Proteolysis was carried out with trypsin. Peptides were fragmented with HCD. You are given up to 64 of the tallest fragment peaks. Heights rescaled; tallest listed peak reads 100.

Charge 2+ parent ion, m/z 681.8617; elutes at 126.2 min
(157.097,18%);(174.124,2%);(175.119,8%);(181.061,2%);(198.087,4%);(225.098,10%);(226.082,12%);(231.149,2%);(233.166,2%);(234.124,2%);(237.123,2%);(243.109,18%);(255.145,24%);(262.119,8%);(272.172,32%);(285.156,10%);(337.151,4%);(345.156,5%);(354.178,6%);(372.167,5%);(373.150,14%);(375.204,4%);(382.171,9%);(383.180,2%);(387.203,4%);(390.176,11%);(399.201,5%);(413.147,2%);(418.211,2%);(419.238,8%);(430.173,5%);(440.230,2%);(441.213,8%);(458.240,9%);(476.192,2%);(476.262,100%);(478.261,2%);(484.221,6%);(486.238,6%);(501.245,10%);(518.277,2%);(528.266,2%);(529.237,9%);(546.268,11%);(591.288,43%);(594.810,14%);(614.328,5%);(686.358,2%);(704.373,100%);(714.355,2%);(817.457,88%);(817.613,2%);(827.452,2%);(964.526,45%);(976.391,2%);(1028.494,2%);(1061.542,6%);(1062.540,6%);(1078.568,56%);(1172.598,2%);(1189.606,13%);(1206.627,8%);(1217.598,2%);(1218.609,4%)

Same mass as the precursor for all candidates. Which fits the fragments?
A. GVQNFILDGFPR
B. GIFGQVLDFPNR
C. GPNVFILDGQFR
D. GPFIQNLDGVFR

It's A: GVQNFILDGFPR.

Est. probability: 99%
Explained peaks: 704.373 [y6]; 476.262 [y4]; 817.457 [y7]; 1078.568 [y9]; 964.526 [y8]; 591.288 [y5]; 272.172 [y2]; 255.145 [y2-NH3]; 243.109 [int(QN)]; 157.097 [b2]; 594.810 [y10-H2O++]; 1189.606 [y10-NH3]; 546.268 [b5]; 390.176 [int(QNF)]; 285.156 [b3]; 529.237 [b5-NH3]; 382.171 [b4-NH3]; 262.119 [int(NF)]; 1206.627 [y10]; 175.119 [y1]; 419.238 [y3]; 1062.540 [y9-NH3 iso1]; 1061.542 [y9-NH3]; 399.201 [b4]; 375.204 [int(NFI)]; 686.358 [y6-H2O]; 234.124 [int(NF-CO)]